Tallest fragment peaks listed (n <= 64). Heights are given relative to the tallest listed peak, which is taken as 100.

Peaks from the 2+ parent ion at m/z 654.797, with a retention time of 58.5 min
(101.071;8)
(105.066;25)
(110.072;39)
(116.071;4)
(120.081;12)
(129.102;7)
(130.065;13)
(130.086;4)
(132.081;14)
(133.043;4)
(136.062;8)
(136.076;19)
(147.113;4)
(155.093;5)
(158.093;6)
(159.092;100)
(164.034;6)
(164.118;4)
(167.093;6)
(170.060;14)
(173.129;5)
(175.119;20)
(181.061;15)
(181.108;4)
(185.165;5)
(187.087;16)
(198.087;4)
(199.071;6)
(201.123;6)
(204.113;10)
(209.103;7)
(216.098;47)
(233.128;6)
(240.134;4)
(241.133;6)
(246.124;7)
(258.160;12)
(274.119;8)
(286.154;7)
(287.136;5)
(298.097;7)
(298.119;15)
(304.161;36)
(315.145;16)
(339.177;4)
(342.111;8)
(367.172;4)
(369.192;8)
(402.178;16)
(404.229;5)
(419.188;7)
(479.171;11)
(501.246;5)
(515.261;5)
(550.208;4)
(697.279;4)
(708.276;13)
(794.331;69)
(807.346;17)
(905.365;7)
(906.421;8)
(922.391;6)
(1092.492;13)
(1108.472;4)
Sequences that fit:
1. ISWQPYDDER [99%]
Mods: none
Calculated monoisotopic mass: 1307.5782 Da
Share of listed intensity explained: 43%
Source protein: Fibronectin type III domain containing protein (Bm4801, A0A4E9F3V9)
Residues: 251-260
Taxon: Brugia malayi
Neutral mass: 1307.579 Da
Order taken from the database: I1-S2, Y6-D7
Peaks accounted for: 175.12 [y1 +R], 304.16 [y2 +E], 419.19 [y3 +D], 697.28 [y5 +YD], 794.33 [y6 +P], 922.39 [y7 +Q], 1108.47 [y8 +W], 201.12 [b2 +IS], 515.26 [b4 +WQ], 158.09 [y1-NH3], 286.15 [y2-H2O], 287.14 [y2-NH3], 905.37 [y7-NH3], 369.19 [b3-H2O], 173.13 [a2], 402.18 [SWQ internal], 101.07 [immonium Q], 136.08 [immonium Y], 159.09 [immonium W]

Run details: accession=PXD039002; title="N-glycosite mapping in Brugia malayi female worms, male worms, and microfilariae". Derived from Brugia malayi. Sample details: material: microfilariae; time: microfilariae; treatment: PNGase F deglycosylation in 18O water; extract: total tryptic peptides (no enrichment). Peptides were generated by digestion with trypsin. Acquisition details: instrument Q Exactive, fragmentation HCD.